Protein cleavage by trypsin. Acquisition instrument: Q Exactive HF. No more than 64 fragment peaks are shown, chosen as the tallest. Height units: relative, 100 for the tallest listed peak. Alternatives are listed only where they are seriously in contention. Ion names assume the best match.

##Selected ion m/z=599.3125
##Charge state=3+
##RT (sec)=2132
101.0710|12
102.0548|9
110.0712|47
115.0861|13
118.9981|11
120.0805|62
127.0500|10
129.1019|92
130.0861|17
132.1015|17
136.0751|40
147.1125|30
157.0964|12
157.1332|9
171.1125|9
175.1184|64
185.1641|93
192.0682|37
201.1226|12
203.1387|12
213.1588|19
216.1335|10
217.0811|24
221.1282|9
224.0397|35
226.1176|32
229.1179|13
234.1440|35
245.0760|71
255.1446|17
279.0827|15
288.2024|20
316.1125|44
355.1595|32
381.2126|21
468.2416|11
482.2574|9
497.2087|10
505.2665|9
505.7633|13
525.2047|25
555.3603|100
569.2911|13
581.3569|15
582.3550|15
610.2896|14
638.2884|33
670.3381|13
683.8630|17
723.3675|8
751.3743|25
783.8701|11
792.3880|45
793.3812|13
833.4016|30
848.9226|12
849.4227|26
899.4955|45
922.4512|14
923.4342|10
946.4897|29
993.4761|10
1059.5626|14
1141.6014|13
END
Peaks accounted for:
immonium H: 110.0712
immonium F: 120.0805
y1-H2O: 129.1019
y1-NH3: 130.0861
immonium Y: 136.0751
y1: 147.1125
a2: 185.1641
b2: 213.1588
y2-H2O: 216.1335
y2: 234.1440
y3: 381.2126
b5-NH3: 468.2416
y4: 482.2574
y5: 569.2911
y6: 670.3381
y14-NH3++: 783.8701
y14++: 792.3880
y7: 833.4016
y15++: 848.9226
y8: 946.4897
y9: 1059.5626
Candidate: VLGNTDHIIYTSTFSK (prob. 0.99)
PTMs: none | Formula: C81H126N20O26 | Mass error: +0.3 ppm | Precursor neutral mass: 1794.916 Da | Order not shown by the fragments: G3-H7